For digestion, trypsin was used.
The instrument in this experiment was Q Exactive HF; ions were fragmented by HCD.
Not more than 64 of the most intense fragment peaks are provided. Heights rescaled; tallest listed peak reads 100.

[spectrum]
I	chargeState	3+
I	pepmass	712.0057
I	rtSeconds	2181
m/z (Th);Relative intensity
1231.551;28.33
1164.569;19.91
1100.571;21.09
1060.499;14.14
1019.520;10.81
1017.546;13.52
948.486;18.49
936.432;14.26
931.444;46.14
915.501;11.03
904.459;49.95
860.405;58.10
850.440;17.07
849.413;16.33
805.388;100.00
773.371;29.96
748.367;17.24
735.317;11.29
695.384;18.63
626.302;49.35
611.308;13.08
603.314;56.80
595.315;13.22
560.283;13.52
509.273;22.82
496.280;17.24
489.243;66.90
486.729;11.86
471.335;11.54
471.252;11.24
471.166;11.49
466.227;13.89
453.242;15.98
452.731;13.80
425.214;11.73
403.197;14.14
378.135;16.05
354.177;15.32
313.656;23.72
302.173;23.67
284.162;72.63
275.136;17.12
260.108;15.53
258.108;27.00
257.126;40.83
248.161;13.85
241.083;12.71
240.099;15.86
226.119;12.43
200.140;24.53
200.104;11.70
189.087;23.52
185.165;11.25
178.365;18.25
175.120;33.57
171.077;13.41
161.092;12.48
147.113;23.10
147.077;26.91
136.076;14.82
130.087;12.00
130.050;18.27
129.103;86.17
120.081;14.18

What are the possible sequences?
1) AKTM(ox)ELNVGNEASFHGQER (0.99)

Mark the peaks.
  284.162 b3-NH3
  489.243 y4
  860.405 y7
  626.302 y5
  931.444 y8
  175.120 y1
  773.371 y6
  1231.551 y11
  200.140 b2
  313.656 y5^2+
  378.135 internal-TM(ox)E
  120.081 imm(F)
  466.227 y8^2+
Looks chimeric with: APEPTPQQVAQQQ/2 at m/z 711.36, with y1 147.077, y2 275.136, y3 403.197, b8 849.413, b9 948.486, b10 1019.520